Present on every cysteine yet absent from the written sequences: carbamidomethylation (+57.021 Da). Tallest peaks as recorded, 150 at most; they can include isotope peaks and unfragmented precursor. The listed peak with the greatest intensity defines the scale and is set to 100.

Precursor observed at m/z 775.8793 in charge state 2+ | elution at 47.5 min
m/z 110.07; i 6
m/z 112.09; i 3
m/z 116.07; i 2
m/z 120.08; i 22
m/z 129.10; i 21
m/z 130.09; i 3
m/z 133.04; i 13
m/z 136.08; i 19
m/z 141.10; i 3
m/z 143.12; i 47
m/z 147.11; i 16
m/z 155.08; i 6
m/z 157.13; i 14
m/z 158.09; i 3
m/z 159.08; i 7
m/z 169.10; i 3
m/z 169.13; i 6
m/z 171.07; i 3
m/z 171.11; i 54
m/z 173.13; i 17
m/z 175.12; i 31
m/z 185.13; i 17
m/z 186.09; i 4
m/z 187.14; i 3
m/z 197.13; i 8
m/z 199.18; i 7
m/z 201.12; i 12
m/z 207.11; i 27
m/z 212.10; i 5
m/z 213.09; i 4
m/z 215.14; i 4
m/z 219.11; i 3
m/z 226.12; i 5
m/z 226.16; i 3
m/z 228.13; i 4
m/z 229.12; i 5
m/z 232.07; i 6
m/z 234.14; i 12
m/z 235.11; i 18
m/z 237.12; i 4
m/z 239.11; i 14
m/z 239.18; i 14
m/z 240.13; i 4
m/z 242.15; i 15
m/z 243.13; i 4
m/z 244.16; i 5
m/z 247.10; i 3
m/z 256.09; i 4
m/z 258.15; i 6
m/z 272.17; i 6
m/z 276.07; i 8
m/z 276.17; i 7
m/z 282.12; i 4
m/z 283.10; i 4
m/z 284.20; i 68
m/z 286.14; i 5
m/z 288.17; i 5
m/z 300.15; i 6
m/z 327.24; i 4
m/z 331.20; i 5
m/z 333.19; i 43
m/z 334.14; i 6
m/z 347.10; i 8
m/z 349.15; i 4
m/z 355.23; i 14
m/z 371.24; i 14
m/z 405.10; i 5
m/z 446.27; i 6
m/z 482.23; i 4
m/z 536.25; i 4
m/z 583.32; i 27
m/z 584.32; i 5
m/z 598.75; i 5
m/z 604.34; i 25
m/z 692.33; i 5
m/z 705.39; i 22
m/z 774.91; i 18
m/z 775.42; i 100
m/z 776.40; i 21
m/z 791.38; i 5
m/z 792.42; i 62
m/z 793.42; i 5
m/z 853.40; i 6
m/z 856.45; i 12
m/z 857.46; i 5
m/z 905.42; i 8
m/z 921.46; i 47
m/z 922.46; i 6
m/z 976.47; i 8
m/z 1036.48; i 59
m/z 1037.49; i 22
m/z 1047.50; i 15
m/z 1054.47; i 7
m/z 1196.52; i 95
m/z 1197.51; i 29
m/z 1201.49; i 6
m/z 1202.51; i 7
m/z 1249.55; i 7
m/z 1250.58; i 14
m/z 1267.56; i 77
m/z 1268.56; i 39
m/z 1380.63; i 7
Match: GLLACDESTGTIGTR (0.99)
Modified residues: only the fixed ones | Elemental formula: C62H107N19O25S | Calculated mass: 1549.7406 Da | Error: +2.2 ppm | Cleavages seen: 12 of 14 | Source protein: Fructose-bisphosphate aldolase (PANT1444_LOCUS15377, A0A7S0EZV7) | Protein positions: 31-45 | Species: Phaeocystis antarctica | Stretches of unproven order: G1-L2, G10-T11
Fragment matches: 1196.52 -> y11, 1267.56 -> y12, 284.20 -> b3, 792.42 -> y8, 1036.48 -> y10, 171.11 -> b2, 143.12 -> a2, 921.46 -> y9, 333.19 -> y3, 1268.56 -> y12 13C, 175.12 -> y1, 604.34 -> y6, 705.39 -> y7, 1037.49 -> y10 13C, 185.13 -> internal LA, 157.13 -> internal LA-CO, 355.23 -> b4, 133.04 -> C(cam) immonium, 347.10 -> internal ACD, 276.07 -> internal CD, 197.13 -> internal TI-H2O, 1249.55 -> y12-H2O, 1380.63 -> y13, 276.17 -> y2, 159.08 -> internal TG, 922.46 -> y9 13C, 446.27 -> y4, 232.07 -> internal AC, 793.42 -> y8 13C, 405.10 -> internal CDE, 598.75 -> y11^2, 327.24 -> a4, 215.14 -> internal TI, 187.14 -> internal TI-CO, 158.09 -> y1-NH3, 112.09 -> R-NH3 immonium

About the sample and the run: The biological source of the sample is Phaeocystis antarctica. The study examines how the Antarctic haptophyte Phaeocystis antarctica responds to a matrix of iron and vitamin B12 conditions, testing whether it requires B12. Cultures were analysed by label-free shotgun proteomics with proteogenomics, which detected a B12-independent methionine synthase fusion protein (MetE-fusion). Digestion enzyme: trypsin. Measured on Q Exactive.